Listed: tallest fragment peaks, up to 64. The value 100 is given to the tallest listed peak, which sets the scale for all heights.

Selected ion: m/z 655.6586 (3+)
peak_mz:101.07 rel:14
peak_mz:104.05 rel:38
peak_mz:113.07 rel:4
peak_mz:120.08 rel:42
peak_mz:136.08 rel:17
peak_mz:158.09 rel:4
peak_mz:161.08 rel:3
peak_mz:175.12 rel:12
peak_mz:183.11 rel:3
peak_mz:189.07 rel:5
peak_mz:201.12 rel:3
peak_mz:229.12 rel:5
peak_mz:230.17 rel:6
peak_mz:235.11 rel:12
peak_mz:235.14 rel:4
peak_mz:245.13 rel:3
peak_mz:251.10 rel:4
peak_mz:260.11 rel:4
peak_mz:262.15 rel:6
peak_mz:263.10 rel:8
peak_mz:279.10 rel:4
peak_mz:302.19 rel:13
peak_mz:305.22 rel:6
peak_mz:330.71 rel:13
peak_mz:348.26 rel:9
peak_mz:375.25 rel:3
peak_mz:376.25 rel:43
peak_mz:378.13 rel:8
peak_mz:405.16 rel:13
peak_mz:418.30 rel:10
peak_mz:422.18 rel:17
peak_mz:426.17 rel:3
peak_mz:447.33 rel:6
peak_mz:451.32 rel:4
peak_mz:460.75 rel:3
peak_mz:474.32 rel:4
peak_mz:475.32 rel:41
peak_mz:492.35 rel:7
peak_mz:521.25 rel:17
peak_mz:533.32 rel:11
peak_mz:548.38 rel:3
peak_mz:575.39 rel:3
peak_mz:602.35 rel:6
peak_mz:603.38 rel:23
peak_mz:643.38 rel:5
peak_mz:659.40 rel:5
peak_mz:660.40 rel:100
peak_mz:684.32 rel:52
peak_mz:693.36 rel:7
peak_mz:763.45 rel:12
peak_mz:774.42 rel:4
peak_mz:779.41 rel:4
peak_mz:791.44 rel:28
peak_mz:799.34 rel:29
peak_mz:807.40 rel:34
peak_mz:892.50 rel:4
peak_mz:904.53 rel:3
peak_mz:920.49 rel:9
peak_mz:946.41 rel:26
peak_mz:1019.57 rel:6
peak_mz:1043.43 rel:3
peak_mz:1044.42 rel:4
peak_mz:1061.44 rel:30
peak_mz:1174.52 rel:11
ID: [TMTpro]-AVQGMLDFDYVC[Carbamidomethyl]SR [0.99]
PTMs: a TMTpro tag on the N-terminus and carbamidomethylation on C12
Error: +4.2 ppm
Bonds covered: 13 of 13
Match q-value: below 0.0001
Protein match: ATP-citrate synthase (Acly, Q91V92)
Position in protein: 498-511
Species: Mus musculus
Order not shown by the fragments: none
Annotated peaks:
peak_mz:101.07 rel:14 assignment:imm Q
peak_mz:104.05 rel:38 assignment:imm M
peak_mz:113.07 rel:4 assignment:?
peak_mz:120.08 rel:42 assignment:imm F
peak_mz:136.08 rel:17 assignment:imm Y
peak_mz:158.09 rel:4 assignment:y1-NH3
peak_mz:161.08 rel:3 assignment:internal GM-CO
peak_mz:175.12 rel:12 assignment:y1
peak_mz:183.11 rel:3 assignment:?
peak_mz:189.07 rel:5 assignment:internal GM
peak_mz:201.12 rel:3 assignment:internal LD-CO
peak_mz:229.12 rel:5 assignment:internal LD
peak_mz:230.17 rel:6 assignment:?
peak_mz:235.11 rel:12 assignment:internal DF-CO
peak_mz:235.14 rel:4 assignment:?
peak_mz:245.13 rel:3 assignment:y2-NH3
peak_mz:251.10 rel:4 assignment:internal DY-CO
peak_mz:260.11 rel:4 assignment:internal VC[Carbamidomethyl]
peak_mz:262.15 rel:6 assignment:y2
peak_mz:263.10 rel:8 assignment:internal DF
peak_mz:279.10 rel:4 assignment:internal DY
peak_mz:302.19 rel:13 assignment:?
peak_mz:305.22 rel:6 assignment:whole tag
peak_mz:330.71 rel:13 assignment:?
peak_mz:348.26 rel:9 assignment:a1
peak_mz:375.25 rel:3 assignment:?
peak_mz:376.25 rel:43 assignment:b1
peak_mz:378.13 rel:8 assignment:?
peak_mz:405.16 rel:13 assignment:y3-NH3
peak_mz:418.30 rel:10 assignment:?
peak_mz:422.18 rel:17 assignment:y3
peak_mz:426.17 rel:3 assignment:internal FDY
peak_mz:447.33 rel:6 assignment:a2
peak_mz:451.32 rel:4 assignment:?
peak_mz:460.75 rel:3 assignment:?
peak_mz:474.32 rel:4 assignment:?
peak_mz:475.32 rel:41 assignment:b2
peak_mz:492.35 rel:7 assignment:?
peak_mz:521.25 rel:17 assignment:y4
peak_mz:533.32 rel:11 assignment:?
peak_mz:548.38 rel:3 assignment:?
peak_mz:575.39 rel:3 assignment:a3
peak_mz:602.35 rel:6 assignment:?
peak_mz:603.38 rel:23 assignment:b3
peak_mz:643.38 rel:5 assignment:?
peak_mz:659.40 rel:5 assignment:?
peak_mz:660.40 rel:100 assignment:b4
peak_mz:684.32 rel:52 assignment:y5
peak_mz:693.36 rel:7 assignment:?
peak_mz:763.45 rel:12 assignment:a5
peak_mz:774.42 rel:4 assignment:b5-NH3
peak_mz:779.41 rel:4 assignment:?
peak_mz:791.44 rel:28 assignment:b5
peak_mz:799.34 rel:29 assignment:y6
peak_mz:807.40 rel:34 assignment:?
peak_mz:892.50 rel:4 assignment:?
peak_mz:904.53 rel:3 assignment:b6
peak_mz:920.49 rel:9 assignment:?
peak_mz:946.41 rel:26 assignment:y7
peak_mz:1019.57 rel:6 assignment:?
peak_mz:1043.43 rel:3 assignment:y8-H2O
peak_mz:1044.42 rel:4 assignment:y8-NH3
peak_mz:1061.44 rel:30 assignment:y8
peak_mz:1174.52 rel:11 assignment:y9

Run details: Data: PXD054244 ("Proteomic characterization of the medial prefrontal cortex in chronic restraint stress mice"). The sample originates from Mus musculus. Recorded for this sample: material: medial prefrontal cortex. The digest was prepared with trypsin. The spectra were recorded on Orbitrap Fusion Lumos.